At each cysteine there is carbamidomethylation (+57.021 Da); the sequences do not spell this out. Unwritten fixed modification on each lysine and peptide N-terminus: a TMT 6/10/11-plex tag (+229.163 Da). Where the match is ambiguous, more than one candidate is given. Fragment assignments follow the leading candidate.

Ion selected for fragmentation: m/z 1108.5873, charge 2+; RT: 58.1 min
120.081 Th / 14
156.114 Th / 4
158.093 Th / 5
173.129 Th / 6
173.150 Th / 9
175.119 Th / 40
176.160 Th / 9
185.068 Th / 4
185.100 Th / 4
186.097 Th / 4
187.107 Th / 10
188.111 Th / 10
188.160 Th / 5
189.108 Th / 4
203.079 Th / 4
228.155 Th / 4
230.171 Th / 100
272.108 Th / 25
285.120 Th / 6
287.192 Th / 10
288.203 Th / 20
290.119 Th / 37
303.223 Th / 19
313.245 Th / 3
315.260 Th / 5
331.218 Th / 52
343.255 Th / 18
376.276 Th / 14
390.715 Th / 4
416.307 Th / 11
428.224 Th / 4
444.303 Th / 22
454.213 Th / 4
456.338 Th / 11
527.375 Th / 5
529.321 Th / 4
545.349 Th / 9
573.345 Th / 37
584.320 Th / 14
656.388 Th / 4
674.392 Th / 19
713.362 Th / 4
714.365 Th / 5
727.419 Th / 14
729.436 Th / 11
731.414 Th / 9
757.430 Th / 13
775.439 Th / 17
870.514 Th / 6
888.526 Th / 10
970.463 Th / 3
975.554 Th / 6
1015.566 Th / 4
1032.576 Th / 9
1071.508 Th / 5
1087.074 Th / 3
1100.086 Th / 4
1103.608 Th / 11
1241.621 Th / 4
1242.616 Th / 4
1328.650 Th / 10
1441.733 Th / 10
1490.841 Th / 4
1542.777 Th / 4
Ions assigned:
m/z 175.119: y1 +R
m/z 584.320: y4 +YVF
m/z 713.362: y5 +E
m/z 970.463: y8 +AGE
m/z 1071.508: y9 +T
m/z 1241.621: y11 +GL
m/z 1328.650: y12 +S
m/z 1441.733: y13 +I
m/z 1542.777: y14 +T
m/z 331.218: b1 +T
m/z 444.303: b2 +L
m/z 573.345: b3 +E
m/z 674.392: b4 +T
m/z 775.439: b5 +T
m/z 888.526: b6 +I
m/z 975.554: b7 +S
m/z 1032.576: b8 +G
m/z 158.093: y1-17
m/z 656.388: b4-18
m/z 757.430: b5-18
m/z 870.514: b6-18
m/z 303.223: a1
m/z 416.307: a2
m/z 545.349: a3
m/z 120.081: imm. F
m/z 230.171: cleaved tag
m/z 1242.616: y11 13C
Putative peptide: TLETTISGLTAGEEYVFR (99%)
PTMs: only the fixed ones
Chemical formula: C96[13C]4H159N22[15N]O33
Calculated mass: 2215.1575 Da
Cleavages seen: 13 of 17
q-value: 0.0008
Protein match: Titin (Ttn, A2ASS6)
Residues: 27139-27156

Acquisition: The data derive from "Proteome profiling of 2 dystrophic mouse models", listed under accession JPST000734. The sample material stems from Mus musculus. Conditions of this sample: strain: C57BL/6 background; material: tibialis anterior muscle; health: mixed: healthy and Duchenne muscular dystrophy models; time: 16 weeks of age; multiplexed genotypes: wild type, mdx, mdx52 (3 mice each); fraction: IEF fraction 59. Digestion was done with trypsin. MS instrument: Q Exactive | fragmentation: HCD.